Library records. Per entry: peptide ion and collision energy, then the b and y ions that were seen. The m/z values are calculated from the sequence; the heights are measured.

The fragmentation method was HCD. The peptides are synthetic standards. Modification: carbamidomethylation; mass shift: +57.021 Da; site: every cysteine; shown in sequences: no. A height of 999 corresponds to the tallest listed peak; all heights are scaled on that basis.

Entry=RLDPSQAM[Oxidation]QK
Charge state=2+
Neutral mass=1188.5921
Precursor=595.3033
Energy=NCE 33
147.11, 110 (y1)
270.19, 30 (b2)
275.17, 80 (y2)
285.16, 8 (b5^2)
349.19, 42 (b6^2)
384.70, 116 (b7^2)
385.22, 999 (b3)
422.21, 71 (y3)
458.22, 23 (b8^2)
482.27, 13 (b4)
493.24, 47 (y4)
569.30, 73 (b5)
621.30, 12 (y5)
697.36, 235 (b6)
708.33, 10 (y6)
768.40, 312 (b7)
805.39, 332 (y7)
915.44, 160 (b8)
920.41, 12 (y8)
1033.50, 9 (y9)
1043.49, 59 (b9)

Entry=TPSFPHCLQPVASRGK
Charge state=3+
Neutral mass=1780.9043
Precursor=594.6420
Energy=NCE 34
147.11, 178 (y1)
199.11, 161 (b2)
204.13, 24 (y2)
286.14, 44 (b3)
357.72, 132 (y7^2)
414.18, 110 (b7^2)
447.27, 45 (y4)
470.72, 50 (b8^2)
518.30, 311 (y5)
534.75, 71 (b9^2)
617.37, 120 (y6)
626.83, 90 (y11^2)
667.32, 66 (b6)
668.33, 24 (b12^2)
675.36, 217 (y12^2)
714.43, 999 (y7)
748.89, 26 (y13^2)
792.41, 86 (y14^2)
827.35, 30 (b7)
840.94, 33 (y15^2)
842.48, 102 (y8)
940.43, 52 (b8)
955.57, 64 (y9)
1068.49, 35 (b9)
1115.60, 93 (y10)
1252.66, 26 (y11)

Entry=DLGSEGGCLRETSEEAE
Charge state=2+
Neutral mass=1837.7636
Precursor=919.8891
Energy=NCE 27
148.06, 813 (y1)
219.10, 999 (y2)
229.12, 829 (b2)
286.14, 666 (b3)
348.14, 382 (y3)
373.17, 476 (b4)
477.18, 166 (y4)
502.21, 264 (b5)
559.24, 198 (b6)
564.21, 194 (y5)
587.76, 53 (b11^2)
616.26, 108 (b7)
638.29, 149 (b12^2)
665.26, 100 (y6)
681.80, 179 (b13^2)
733.81, 46 (y13^2)
746.32, 507 (b14^2)
776.29, 130 (b8)
794.31, 54 (y7)
805.83, 255 (y15^2)
810.84, 865 (b15^2)
846.36, 496 (b16^2)
862.38, 98 (y16^2)
889.37, 150 (b9)
950.41, 507 (y8)
1045.47, 477 (b10)
1063.49, 377 (y9)
1174.52, 384 (b11)
1223.52, 180 (y10)
1275.56, 551 (b12)
1280.54, 330 (y11)
1337.56, 808 (y12)
1362.60, 260 (b13)
1466.61, 151 (y13)
1491.64, 218 (b14)

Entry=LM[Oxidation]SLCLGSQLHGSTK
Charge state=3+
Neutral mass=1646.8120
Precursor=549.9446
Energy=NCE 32
147.11, 235 (y1)
248.16, 117 (y2)
261.13, 345 (b2)
265.14, 54 (y5^2)
321.68, 33 (y6^2)
335.19, 44 (y3)
348.16, 263 (b3)
392.21, 499 (y4)
429.23, 45 (y8^2)
457.74, 130 (y9^2)
514.28, 185 (y10^2)
529.27, 626 (y5)
594.30, 565 (y11^2)
621.27, 34 (b5)
642.36, 274 (y6)
650.84, 132 (y12^2)
694.35, 391 (y13^2)
767.87, 148 (y14^2)
770.42, 127 (y7)
857.45, 245 (y8)
914.47, 999 (y9)
1027.55, 397 (y10)
1187.58, 233 (y11)

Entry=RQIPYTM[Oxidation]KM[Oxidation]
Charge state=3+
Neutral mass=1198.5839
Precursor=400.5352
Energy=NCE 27
166.05, 30 (y1)
199.63, 8 (b3^2)
248.16, 37 (b4^2)
271.62, 27 (y4^2)
285.17, 431 (b2)
294.15, 132 (y2)
380.21, 3 (b6^2)
398.25, 999 (b3)
401.68, 106 (y6^2)
441.18, 87 (y3)
495.30, 12 (b4)
517.78, 12 (b8^2)
522.25, 4 (y8^2)
542.23, 274 (y4)
658.37, 75 (b5)
705.29, 97 (y5)
802.35, 70 (y6)
906.45, 3 (b7)

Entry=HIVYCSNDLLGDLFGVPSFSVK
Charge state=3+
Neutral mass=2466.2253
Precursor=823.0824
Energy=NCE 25
147.11, 50 (y1)
246.18, 23 (y2)
251.15, 40 (b2)
332.69, 11 (y6^2)
333.21, 58 (y3)
350.22, 120 (b3)
382.22, 9 (y7^2)
480.28, 19 (y4)
484.27, 38 (y9^2)
495.21, 212 (b8^2)
513.28, 89 (b4)
540.81, 21 (y10^2)
551.75, 307 (b9^2)
608.29, 404 (b10^2)
636.81, 82 (b11^2)
664.37, 999 (y6)
673.31, 95 (b5)
683.37, 20 (y13^2)
694.32, 260 (b12^2)
750.86, 187 (b13^2)
760.34, 43 (b6)
763.43, 172 (y7)
820.46, 964 (y8)
824.40, 80 (b14^2)
852.91, 101 (b15^2)
874.39, 22 (b7)
902.44, 43 (b16^2)
967.52, 621 (y9)
989.41, 256 (b8)
1080.61, 67 (y10)
1102.50, 362 (b9)
1195.64, 52 (y11)
1215.58, 121 (b10)
1252.66, 216 (y12)
1272.60, 31 (b11)
1365.74, 48 (y13)
1387.63, 220 (b12)
1500.72, 74 (b13)
1704.81, 16 (b15)
1803.87, 14 (b16)

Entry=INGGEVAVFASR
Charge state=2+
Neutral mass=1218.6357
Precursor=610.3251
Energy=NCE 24
175.12, 25 (y1)
228.13, 536 (b2)
262.15, 88 (y2)
285.16, 119 (b3)
333.19, 169 (y3)
342.18, 48 (b4)
375.22, 5 (y7^2)
439.74, 3 (y8^2)
468.25, 3 (y9^2)
471.22, 120 (b5)
480.26, 533 (y4)
496.76, 18 (y10^2)
553.78, 181 (y11^2)
570.29, 92 (b6)
579.32, 432 (y5)
641.33, 71 (b7)
650.36, 999 (y6)
740.39, 63 (b8)
749.43, 620 (y7)
878.47, 161 (y8)
887.46, 23 (b9)
935.49, 171 (y9)
958.50, 10 (b10)
992.52, 982 (y10)
1045.53, 3 (b11)
1106.56, 230 (y11)

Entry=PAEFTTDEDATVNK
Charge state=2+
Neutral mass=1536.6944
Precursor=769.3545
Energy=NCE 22
147.11, 117 (y1)
169.10, 625 (b2)
261.16, 477 (y2)
298.14, 999 (b3)
360.22, 183 (y3)
445.21, 711 (b4)
446.21, 134 (y8^2)
461.27, 257 (y4)
532.31, 329 (y5)
546.26, 396 (b5)
547.25, 69 (y10^2)
647.30, 285 (b6)
685.31, 183 (y12^2)
720.83, 40 (y13^2)
762.33, 236 (b7)
776.38, 257 (y7)
891.41, 494 (y8)
992.45, 784 (y9)
1006.40, 244 (b9)
1077.44, 132 (b10)
1093.50, 973 (y10)
1178.48, 172 (b11)
1240.57, 793 (y11)
1277.55, 141 (b12)
1369.61, 494 (y12)
1391.60, 47 (b13)
1440.65, 213 (y13)

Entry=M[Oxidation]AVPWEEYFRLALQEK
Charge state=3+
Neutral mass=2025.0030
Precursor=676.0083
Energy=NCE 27
147.11, 12 (y1)
219.08, 200 (b2)
276.16, 15 (y2)
318.15, 368 (b3)
404.21, 12 (y3)
502.80, 2 (y8^2)
517.30, 11 (y4)
584.33, 4 (y9^2)
588.34, 5 (y5)
648.85, 8 (y10^2)
701.42, 4 (y6)
713.37, 18 (y11^2)
806.41, 36 (y12^2)
811.91, 2 (b13^2)
854.94, 999 (y13^2)
857.52, 4 (y7)
904.47, 86 (y14^2)
939.99, 20 (y15^2)
1004.59, 5 (y8)
1167.65, 3 (y9)
1296.69, 8 (y10)
1425.74, 7 (y11)
1611.82, 2 (y12)

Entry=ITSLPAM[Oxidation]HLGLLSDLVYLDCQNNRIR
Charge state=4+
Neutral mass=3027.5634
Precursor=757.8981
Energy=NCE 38
175.12, 349 (y1)
215.14, 367 (b2)
288.20, 73 (y2)
302.17, 57 (b3)
359.17, 35 (y8^3)
451.22, 43 (y10^3)
480.74, 632 (y7^2)
594.80, 56 (y9^2)
676.33, 213 (y10^2)
725.86, 122 (y11^2)
767.07, 98 (y19^3)
782.41, 415 (y12^2)
872.11, 120 (y22^3)
883.44, 322 (y14^2)
939.98, 246 (y15^2)
960.48, 240 (y7)
996.52, 182 (y16^2)
1025.03, 999 (y17^2)
1081.57, 465 (y18^2)
1150.10, 337 (y19^2)

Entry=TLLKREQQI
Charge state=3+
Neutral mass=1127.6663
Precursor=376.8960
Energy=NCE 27
132.10, 857 (y1)
215.14, 999 (b2)
401.23, 300 (y6^2)
435.26, 371 (b7^2)
457.77, 884 (y7^2)
499.29, 583 (b8^2)
514.32, 500 (y8^2)

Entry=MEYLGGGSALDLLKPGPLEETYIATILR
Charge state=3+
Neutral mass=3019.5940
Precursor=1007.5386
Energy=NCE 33
175.12, 57 (y1)
261.09, 999 (b2)
288.20, 30 (y2)
424.15, 686 (b3)
502.33, 34 (y4)
537.24, 19 (b4)
573.37, 80 (y5)
594.26, 24 (b5)
686.46, 61 (y6)
709.90, 38 (y12^2)
786.94, 271 (y14^2)
849.52, 65 (y7)
850.98, 238 (y15^2)
907.52, 52 (y16^2)
950.57, 66 (y8)
964.07, 87 (y17^2)
1021.58, 100 (y18^2)
1078.12, 67 (y19^2)
1079.61, 66 (y9)
1113.64, 81 (y20^2)
1157.16, 33 (y21^2)
1185.67, 47 (y22^2)
1208.65, 73 (y10)
1214.18, 120 (y23^2)
1242.69, 458 (y24^2)
1299.23, 113 (y25^2)
1380.76, 65 (y26^2)
1418.79, 60 (y12)
1475.81, 79 (y13)
1572.86, 913 (y14)
1700.96, 73 (y15)